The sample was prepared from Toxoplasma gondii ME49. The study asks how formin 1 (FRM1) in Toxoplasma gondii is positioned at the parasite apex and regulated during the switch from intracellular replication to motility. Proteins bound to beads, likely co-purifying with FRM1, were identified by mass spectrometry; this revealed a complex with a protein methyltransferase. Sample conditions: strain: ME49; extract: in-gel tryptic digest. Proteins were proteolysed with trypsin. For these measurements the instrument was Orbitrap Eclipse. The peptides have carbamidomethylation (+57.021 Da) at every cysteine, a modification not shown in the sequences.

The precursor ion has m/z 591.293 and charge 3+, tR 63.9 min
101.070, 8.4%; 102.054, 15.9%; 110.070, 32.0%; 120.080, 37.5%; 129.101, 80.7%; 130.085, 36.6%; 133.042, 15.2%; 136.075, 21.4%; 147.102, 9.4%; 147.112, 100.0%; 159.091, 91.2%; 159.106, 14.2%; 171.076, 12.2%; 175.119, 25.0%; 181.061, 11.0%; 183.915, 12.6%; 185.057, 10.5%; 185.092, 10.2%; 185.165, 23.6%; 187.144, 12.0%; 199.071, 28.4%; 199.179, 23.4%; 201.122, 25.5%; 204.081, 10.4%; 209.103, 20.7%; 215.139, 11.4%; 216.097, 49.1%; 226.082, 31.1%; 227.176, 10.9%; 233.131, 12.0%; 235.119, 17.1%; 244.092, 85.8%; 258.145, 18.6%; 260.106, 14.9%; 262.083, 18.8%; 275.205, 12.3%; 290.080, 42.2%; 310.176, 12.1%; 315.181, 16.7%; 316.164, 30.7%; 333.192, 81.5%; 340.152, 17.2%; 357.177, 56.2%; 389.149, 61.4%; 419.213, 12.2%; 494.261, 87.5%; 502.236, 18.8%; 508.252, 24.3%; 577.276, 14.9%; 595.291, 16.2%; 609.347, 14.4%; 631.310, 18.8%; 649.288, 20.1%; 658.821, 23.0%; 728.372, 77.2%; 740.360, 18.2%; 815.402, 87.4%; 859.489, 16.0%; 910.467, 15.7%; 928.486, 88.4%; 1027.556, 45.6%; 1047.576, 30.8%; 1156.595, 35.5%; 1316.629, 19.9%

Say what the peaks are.
102.054 immonium E; 110.070 immonium H; 129.101 y1-H2O; 130.085 y1-NH3; 133.042 immonium C(cam); 136.075 immonium Y; 147.112 y1; 185.092 internal SP; 201.122 internal LS; 216.097 a2; 226.082 b2-H2O; 235.119 internal PH; 244.092 b2; 260.106 internal VC; 262.083 internal CE-CO; 290.080 internal CE; 310.176 y2; 316.164 y5 2+; 340.152 b3-NH3; 357.177 b3; 389.149 internal VCE; 494.261 y4; 502.236 internal ELVC; 658.821 y11 2+; 728.372 y6; 815.402 y7; 928.486 y8; 1027.556 y9; 1156.595 y10; 1316.629 y11

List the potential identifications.
NELVCEVLSPHPSYK (99%)

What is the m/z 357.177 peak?
m/z 357.177 is labelled b3, which refers to the first 3 residues (NEL), charge 1+.

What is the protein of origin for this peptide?
Chorein N-terminal domain-containing protein (TGME49_291180, S8F0C5), residues 3786 to 3800.

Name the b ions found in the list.
b2 and b3.